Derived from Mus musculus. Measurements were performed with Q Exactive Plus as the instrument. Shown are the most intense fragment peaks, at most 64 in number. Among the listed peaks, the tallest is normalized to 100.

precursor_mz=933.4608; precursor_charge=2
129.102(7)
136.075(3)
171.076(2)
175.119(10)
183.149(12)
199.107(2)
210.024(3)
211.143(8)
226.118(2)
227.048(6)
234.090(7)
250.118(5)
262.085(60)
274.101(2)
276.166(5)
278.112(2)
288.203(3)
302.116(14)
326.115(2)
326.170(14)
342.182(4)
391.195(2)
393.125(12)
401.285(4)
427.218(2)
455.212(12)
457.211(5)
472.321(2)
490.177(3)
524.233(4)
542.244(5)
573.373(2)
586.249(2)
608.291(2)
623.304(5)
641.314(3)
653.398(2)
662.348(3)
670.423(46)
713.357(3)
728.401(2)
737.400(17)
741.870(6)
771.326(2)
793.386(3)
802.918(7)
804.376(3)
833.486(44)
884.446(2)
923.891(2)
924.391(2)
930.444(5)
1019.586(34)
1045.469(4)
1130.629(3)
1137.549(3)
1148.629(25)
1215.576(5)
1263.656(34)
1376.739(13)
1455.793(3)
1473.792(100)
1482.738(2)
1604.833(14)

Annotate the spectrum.
y(1) (175.119); y(2) (288.203); y(3) (401.285); y(4) (472.321); y(5) (573.373); y(6) (670.423); y(7) (833.486); y(9) (1019.586); y(10) (1148.629); y(11) (1263.656); y(12) (1376.739); y(13) (1473.792); y(13)++ (737.400); y(14) (1604.833); y(14)++ (802.918); b(2) (262.085); b(3) (393.125); b(4) (490.177); y(6)-NH3 (653.398); y(13)-H2O (1455.793); y(13)-H2O++ (728.401); a(2) (234.090); internal PL-CO (183.149); internal PT (199.107); internal PL (211.143); internal PLD (326.170); internal MPL (342.182); internal PLDE (455.212); internal MPLD (457.211); internal PLDES (542.244); internal PLDESV (641.314); Imm-Y (136.075)

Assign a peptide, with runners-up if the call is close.
TC[Carbamidomethyl]MPLDESVYPTALIR (99%)